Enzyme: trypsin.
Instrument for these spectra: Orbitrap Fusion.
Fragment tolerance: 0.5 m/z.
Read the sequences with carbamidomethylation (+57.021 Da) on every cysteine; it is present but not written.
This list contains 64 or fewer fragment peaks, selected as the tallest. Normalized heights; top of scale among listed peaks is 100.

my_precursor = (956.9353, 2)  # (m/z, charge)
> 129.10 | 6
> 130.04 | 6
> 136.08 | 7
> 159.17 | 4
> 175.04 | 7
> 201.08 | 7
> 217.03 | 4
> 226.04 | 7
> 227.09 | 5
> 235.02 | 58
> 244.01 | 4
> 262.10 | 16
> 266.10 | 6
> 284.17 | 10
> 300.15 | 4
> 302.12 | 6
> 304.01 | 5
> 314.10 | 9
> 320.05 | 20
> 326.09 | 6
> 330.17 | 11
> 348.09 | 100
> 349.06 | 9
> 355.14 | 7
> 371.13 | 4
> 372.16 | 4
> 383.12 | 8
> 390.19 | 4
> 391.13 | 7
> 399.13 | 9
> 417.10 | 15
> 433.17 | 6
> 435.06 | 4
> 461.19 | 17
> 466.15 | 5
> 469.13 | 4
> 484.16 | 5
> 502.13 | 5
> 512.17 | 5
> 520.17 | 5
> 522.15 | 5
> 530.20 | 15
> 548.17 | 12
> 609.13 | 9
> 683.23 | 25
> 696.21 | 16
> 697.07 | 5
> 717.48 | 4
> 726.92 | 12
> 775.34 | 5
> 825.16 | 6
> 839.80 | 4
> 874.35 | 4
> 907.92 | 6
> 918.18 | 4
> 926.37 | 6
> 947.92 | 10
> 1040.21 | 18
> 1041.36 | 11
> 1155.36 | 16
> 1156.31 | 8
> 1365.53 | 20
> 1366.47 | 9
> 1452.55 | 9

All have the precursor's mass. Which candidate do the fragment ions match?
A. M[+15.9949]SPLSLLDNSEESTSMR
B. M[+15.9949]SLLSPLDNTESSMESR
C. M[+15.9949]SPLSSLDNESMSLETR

Option: B; peptide: M[+15.9949]SLLSPLDNTESSMESR.

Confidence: almost certain, 99%
Fragment assignments:
348.09	b3
235.02	b2
683.23	y12++
1365.53	y12
320.05	a3
1040.21	y9
461.19	b4
262.10	y2
696.21	y6
1155.36	y10
530.20	b5-H2O
548.17	b5
726.92	y13++
330.17	b3-H2O
1041.36	y9 isotope
947.92	precursor-H2O++
1366.47	y12 isotope
609.13	y5
1452.55	y13
1156.31	y10 isotope
175.04	y1
391.13	y3
926.37	y8
825.16	y7
433.17	a4
522.15	y4
520.17	a5
697.07	y6 isotope
874.35	y16-H2O++
244.01	y2-H2O
839.80	y15++
217.03	b2-H2O